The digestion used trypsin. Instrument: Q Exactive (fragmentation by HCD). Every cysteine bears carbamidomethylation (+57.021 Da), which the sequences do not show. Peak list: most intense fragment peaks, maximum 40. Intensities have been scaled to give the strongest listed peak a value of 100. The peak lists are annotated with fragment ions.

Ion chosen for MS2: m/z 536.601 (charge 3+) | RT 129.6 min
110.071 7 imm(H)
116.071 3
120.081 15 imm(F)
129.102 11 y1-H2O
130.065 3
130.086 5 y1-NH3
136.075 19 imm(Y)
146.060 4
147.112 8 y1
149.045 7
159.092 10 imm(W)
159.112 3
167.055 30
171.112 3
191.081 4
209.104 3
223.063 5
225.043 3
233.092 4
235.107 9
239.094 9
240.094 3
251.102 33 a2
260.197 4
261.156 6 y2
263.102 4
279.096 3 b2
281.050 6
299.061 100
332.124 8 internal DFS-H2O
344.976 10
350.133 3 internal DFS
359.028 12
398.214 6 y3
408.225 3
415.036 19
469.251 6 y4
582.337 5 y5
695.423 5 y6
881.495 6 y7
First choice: DYDFSVWLLAHNK - secure
Explained intensity: 38% | Stretches of unproven order: D1-Y2, D3-V6